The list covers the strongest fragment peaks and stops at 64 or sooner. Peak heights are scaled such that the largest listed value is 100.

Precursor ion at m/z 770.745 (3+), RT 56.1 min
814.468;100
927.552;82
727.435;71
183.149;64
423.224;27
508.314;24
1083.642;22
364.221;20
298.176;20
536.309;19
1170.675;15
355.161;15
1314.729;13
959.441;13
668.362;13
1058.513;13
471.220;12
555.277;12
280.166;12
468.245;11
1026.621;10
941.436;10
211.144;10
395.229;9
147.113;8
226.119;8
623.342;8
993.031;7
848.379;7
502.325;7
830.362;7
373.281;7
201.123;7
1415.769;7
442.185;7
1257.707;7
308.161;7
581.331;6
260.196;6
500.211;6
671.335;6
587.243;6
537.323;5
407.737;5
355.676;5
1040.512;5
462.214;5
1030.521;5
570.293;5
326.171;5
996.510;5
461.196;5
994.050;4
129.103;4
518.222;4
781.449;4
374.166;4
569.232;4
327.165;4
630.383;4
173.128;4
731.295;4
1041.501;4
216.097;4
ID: [-17.0265]-QTLPISGSQTGSSGVISPQELLK, probability 99%
Bond coverage: 18 of 22
Organism: Homo sapiens
Order taken from the database: Q1-L3, G7-Q9
Annotated peaks:
814.468;100 y(7)
927.552;82 y(8)
727.435;71 y(6)
183.149;64 internal LP-CO
423.224;27 b(4)
508.314;24 a(5)
1083.642;22 y(10)
364.221;20 y(6)^2
298.176;20 a(3)
536.309;19 b(5)
1170.675;15 y(11)
355.161;15 internal PQE
1314.729;13 y(13)
959.441;13 n/a
668.362;13 n/a
1058.513;13 n/a
471.220;12 n/a
555.277;12 n/a
280.166;12 n/a
468.245;11 internal PQEL
1026.621;10 y(9)
941.436;10 n/a
211.144;10 internal LP
395.229;9 a(4)
147.113;8 y(1)
226.119;8 internal PQ
623.342;8 b(6)
993.031;7 y(20)^2
848.379;7 n/a
502.325;7 y(4)
830.362;7 n/a
373.281;7 y(3)
201.123;7 internal IS
1415.769;7 y(14)
442.185;7 n/a
1257.707;7 y(12)
308.161;7 b(3)-H2O
581.331;6 internal PQELL
260.196;6 y(2)
500.211;6 n/a
671.335;6 n/a
587.243;6 n/a
537.323;5 n/a
407.737;5 y(7)^2
355.676;5 n/a
1040.512;5 n/a
462.214;5 n/a
1030.521;5 n/a
570.293;5 internal PISGSQ
326.171;5 b(3)
996.510;5 b(10)
461.196;5 n/a
994.050;4 n/a
129.103;4 y(1)-H2O
518.222;4 n/a
781.449;4 n/a
374.166;4 internal GSQT
569.232;4 n/a
327.165;4 n/a
630.383;4 y(5)
173.128;4 internal IS-CO
731.295;4 n/a
1041.501;4 n/a
216.097;4 internal SQ

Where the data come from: Derived from Homo sapiens. For digestion, trypsin was used. The method of fragmentation was HCD.